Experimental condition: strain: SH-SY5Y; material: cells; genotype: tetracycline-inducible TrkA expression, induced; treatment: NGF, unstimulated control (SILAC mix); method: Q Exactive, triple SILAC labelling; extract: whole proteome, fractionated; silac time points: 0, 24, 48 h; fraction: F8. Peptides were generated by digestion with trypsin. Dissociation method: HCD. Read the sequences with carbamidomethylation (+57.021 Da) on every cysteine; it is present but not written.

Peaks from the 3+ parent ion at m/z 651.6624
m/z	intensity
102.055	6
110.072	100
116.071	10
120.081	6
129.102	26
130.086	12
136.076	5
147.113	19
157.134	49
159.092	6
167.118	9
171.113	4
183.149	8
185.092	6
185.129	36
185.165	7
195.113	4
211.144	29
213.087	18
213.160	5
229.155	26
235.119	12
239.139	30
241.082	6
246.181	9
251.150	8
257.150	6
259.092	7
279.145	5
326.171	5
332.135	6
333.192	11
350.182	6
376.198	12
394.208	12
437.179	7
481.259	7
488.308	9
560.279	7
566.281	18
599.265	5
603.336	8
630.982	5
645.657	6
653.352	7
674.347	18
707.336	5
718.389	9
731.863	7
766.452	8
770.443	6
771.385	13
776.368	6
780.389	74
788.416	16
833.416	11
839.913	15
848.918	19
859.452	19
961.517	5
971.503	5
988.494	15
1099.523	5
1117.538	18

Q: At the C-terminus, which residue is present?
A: It is lysine (K).

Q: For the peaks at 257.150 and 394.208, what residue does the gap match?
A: The observed gap, 137.058, agrees with the residue mass of histidine (H), 137.059.

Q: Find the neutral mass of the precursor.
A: It is 1951.965 Da, since (m/z − 1.00728) × 3 gives that value.

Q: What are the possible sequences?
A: [Acetyl]-TLHPDLGTDKDKEQWK
Probability correct: 99%

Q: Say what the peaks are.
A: 102.055 -> immonium E, 110.072 -> immonium H, 116.071 -> a(1), 129.102 -> y(1)-H2O, 130.086 -> y(1)-NH3, 147.113 -> y(1), 159.092 -> immonium W, 171.113 -> internal LG, 185.092 -> internal PD-CO, 213.087 -> internal PD, 229.155 -> a(2), 235.119 -> internal HP, 239.139 -> b(2)-H2O, 251.150 -> internal LH, 257.150 -> b(2), 326.171 -> internal PDL, 333.192 -> y(2), 376.198 -> b(3)-H2O, 394.208 -> b(3), 481.259 -> y(7)²⁺, 566.281 -> y(14)³⁺, 599.265 -> internal PDLGTD, 645.657 -> precursor-H2O³⁺, 674.347 -> y(11)²⁺, 718.389 -> y(5), 731.863 -> y(12)²⁺, 771.385 -> y(13)-H2O²⁺, 780.389 -> y(13)²⁺, 833.416 -> y(6), 839.913 -> y(14)-H2O²⁺, 848.918 -> y(14)²⁺, 961.517 -> y(7)